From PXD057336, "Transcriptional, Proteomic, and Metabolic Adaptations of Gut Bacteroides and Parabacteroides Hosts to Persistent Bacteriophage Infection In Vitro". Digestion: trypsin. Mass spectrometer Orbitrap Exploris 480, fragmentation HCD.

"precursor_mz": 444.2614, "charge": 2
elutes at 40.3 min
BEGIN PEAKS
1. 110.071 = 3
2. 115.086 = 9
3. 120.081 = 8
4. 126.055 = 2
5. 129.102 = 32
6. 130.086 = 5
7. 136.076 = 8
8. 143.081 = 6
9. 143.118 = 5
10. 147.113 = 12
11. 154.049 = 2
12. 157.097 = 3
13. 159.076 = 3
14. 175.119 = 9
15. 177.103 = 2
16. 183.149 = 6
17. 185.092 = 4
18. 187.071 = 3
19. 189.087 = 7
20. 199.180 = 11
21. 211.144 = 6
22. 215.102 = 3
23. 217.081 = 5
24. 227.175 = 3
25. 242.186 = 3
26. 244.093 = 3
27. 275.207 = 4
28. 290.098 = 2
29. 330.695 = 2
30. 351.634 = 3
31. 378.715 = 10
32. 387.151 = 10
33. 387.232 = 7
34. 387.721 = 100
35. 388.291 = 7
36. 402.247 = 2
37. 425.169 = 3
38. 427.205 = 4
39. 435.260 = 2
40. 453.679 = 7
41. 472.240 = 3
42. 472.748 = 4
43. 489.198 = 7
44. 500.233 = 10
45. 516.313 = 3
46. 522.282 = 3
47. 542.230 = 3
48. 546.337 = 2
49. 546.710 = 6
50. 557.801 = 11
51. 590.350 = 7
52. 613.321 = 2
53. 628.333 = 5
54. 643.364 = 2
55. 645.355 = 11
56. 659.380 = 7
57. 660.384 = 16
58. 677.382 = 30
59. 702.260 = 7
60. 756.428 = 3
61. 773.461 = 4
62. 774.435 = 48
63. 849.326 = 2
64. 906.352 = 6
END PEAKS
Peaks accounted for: y1+ 147.113, y2+ 275.207, y3+ 388.291, y5+ 590.350, y6+ 677.382, y7+ 774.435, y7++ 387.721, b2+ 211.144, b5+ 500.233, b6+ 613.321, y1-H2O+ 129.102, y1-NH3+ 130.086, y7-H2O+ 756.428, y7-H2O++ 378.715, a2+ 183.149, a5+ 472.240, precursor-H2O++ 435.260, int PS-CO 157.097, int PS 185.092, int IK 242.186, int SSD 290.098, int PSSD 387.151, int PSSDIK 628.333
Peptide: IPSSDIKK - 0.99
Mods: none; Chemical formula: C39H70N10O13; Backbone bonds with an ion: 6 of 7; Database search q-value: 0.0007; Protein: Large ribosomal subunit protein uL14 (rplN, A0A139L2W5); Position in protein: 47-54; Protein's organism: Bacteroides intestinalis; Specificity: one end was not made by the enzyme